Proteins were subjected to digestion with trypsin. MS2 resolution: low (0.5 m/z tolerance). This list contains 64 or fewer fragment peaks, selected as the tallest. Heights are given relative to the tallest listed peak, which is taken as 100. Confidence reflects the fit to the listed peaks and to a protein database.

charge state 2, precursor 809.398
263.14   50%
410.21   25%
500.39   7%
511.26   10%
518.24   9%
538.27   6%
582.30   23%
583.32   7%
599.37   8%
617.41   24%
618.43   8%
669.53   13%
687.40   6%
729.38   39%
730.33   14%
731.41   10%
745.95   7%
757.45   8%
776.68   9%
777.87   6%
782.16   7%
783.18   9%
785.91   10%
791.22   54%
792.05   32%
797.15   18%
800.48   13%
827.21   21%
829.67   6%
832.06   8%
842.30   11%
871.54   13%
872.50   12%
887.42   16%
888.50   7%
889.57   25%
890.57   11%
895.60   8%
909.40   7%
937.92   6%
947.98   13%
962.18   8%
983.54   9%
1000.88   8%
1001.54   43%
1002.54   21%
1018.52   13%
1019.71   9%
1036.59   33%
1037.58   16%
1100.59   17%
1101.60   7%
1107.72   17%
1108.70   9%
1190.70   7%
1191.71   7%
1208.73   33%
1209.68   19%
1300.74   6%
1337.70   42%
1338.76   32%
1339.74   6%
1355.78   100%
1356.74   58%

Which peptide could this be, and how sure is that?
#1 AVFSLVNSAFATM[Oxidation]PF [confident]

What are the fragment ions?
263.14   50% y2
410.21   25% y3
500.39   7% b5-H2O
511.26   10% y4
518.24   9% b5
538.27   6% unassigned
582.30   23% y5
583.32   7% y5 M+1
599.37   8% b6-H2O
617.41   24% b6
618.43   8% b6 M+1
669.53   13% unassigned
687.40   6% unassigned
729.38   39% y6
730.33   14% y6 M+1
731.41   10% unassigned
745.95   7% unassigned
757.45   8% unassigned
776.68   9% unassigned
777.87   6% unassigned
782.16   7% unassigned
783.18   9% unassigned
785.91   10% unassigned
791.22   54% unassigned
792.05   32% unassigned
797.15   18% unassigned
800.48   13% unassigned
827.21   21% unassigned
829.67   6% unassigned
832.06   8% unassigned
842.30   11% unassigned
871.54   13% b9-H2O
872.50   12% unassigned
887.42   16% y8
888.50   7% y8 M+1
889.57   25% b9
890.57   11% b9 M+1
895.60   8% unassigned
909.40   7% unassigned
937.92   6% unassigned
947.98   13% unassigned
962.18   8% unassigned
983.54   9% y9-H2O
1000.88   8% unassigned
1001.54   43% y9
1002.54   21% y9 M+1
1018.52   13% b10-H2O
1019.71   9% b10-H2O M+1
1036.59   33% b10
1037.58   16% b10 M+1
1100.59   17% y10
1101.60   7% y10 M+1
1107.72   17% b11
1108.70   9% b11 M+1
1190.70   7% b12-H2O
1191.71   7% unassigned
1208.73   33% b12
1209.68   19% b12 M+1
1300.74   6% y12
1337.70   42% b13-H2O
1338.76   32% b13-H2O M+1
1339.74   6% unassigned
1355.78   100% b13
1356.74   58% b13 M+1